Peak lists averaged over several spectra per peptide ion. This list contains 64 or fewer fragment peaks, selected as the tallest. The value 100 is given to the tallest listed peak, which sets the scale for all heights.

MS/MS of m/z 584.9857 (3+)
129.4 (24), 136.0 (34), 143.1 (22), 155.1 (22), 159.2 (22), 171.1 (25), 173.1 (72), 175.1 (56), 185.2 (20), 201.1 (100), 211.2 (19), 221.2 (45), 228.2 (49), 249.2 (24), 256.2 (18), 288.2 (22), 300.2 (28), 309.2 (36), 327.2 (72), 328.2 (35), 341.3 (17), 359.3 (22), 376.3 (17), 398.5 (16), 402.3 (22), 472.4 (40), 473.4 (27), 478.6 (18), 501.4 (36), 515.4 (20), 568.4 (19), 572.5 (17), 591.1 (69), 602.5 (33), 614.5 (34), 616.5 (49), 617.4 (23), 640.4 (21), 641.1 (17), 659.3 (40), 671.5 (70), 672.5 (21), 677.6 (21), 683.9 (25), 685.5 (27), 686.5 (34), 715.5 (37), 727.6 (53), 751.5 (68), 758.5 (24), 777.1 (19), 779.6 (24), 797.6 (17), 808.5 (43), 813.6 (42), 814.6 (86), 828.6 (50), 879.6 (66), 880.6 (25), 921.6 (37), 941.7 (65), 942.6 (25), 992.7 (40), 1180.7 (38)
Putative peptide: AEVSSVGMIQHINLVR
Reliability: 99%
Modifications: none
Chemical formula: C75H129N23O23S
Monoisotopic mass: 1751.9352 Da
Matched intensity: 35%
Backbone bonds with an ion: 10 of 15
Stretches of unproven order: A1-E2, G7-M8, N13-V15
Marked peaks:
* 175.1 = y1 +R
* 501.4 = y4 +NLV
* 614.5 = y5 +I
* 751.5 = y6 +H
* 376.3 = y6²⁺
* 879.6 = y7 +Q
* 992.7 = y8 +I
* 1180.7 = y10 +GM
* 591.1 = y10²⁺
* 640.4 = y11²⁺ +V
* 727.6 = y13²⁺ +SS
* 777.1 = y14²⁺ +V
* 201.1 = b2 +AE
* 300.2 = b3 +V
* 256.2 = y2-H2O
* 173.1 = a2
* 683.9 = b13²⁺ or y12²⁺
* 880.6 = y7 13C

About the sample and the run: In terms of species, the sample is from Zea mays. The fragments were produced by HCD. Expect fragment mass errors of up to 0.5 m/z.